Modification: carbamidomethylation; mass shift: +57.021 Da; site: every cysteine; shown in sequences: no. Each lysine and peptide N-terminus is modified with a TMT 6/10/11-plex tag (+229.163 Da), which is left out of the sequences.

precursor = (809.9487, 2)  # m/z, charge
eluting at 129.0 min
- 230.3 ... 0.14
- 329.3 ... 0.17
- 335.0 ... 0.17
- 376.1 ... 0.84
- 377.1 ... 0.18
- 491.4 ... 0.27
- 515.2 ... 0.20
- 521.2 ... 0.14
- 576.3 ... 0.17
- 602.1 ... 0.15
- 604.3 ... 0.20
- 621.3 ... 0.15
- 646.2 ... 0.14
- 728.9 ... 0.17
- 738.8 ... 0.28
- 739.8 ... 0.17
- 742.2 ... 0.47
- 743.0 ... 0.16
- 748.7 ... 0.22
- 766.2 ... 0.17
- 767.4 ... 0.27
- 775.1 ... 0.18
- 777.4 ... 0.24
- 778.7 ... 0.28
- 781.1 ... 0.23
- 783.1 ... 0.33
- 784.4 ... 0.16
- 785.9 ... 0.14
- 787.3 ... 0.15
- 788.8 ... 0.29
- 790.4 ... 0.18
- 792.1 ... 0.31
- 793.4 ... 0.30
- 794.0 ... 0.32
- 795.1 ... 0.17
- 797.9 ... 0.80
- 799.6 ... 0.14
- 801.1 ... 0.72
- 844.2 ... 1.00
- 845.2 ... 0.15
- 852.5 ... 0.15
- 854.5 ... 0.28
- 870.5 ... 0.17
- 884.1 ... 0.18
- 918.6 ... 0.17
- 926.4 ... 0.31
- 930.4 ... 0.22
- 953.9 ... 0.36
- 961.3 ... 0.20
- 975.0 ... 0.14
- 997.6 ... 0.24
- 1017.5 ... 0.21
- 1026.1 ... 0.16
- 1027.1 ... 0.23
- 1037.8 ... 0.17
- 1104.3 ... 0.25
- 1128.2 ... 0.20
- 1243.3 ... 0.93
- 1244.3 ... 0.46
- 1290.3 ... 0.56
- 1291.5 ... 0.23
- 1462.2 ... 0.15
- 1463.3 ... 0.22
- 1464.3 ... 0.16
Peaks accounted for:
m/z 376.1: y1 +K
m/z 491.4: y2 +D
m/z 604.3: y3 +L
m/z 767.4: y4 +Y
m/z 854.5: y5 +S
m/z 1017.5: y6 +Y
m/z 1104.3: y7 +S
m/z 1290.3: y8 +W
m/z 329.3: b1 +V
m/z 515.2: b2 +W
m/z 602.1: b3 +S
m/z 852.5: b5 +YS
m/z 1243.3: b8 +YLD
m/z 801.1: precursor-H2O^2
m/z 377.1: y1 13C
m/z 1244.3: b8 13C
m/z 1291.5: y8 13C
Proposed peptide: VWSYSYLDK (99%)
Formula: C72[13C]8H117N13[15N]2O20
Theoretical neutral mass: 1617.8808 Da
Precursor error: +1.2 ppm
Explained intensity: 35%
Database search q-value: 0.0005
Measured neutral mass: 1617.883 Da
Residues whose order the peaks leave open: none

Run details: The study covers Homo sapiens and Mus musculus. The sample: material: hippocampus; tmt channels: Ubqln2 knockout and wild type littermates mixed; method: TMT10-plex SPS-MS3, Orbitrap Fusion; fraction: 6. Digestion protease: trypsin. The experiment used CID for fragmentation. Fragment m/z values are accurate only to about 0.5.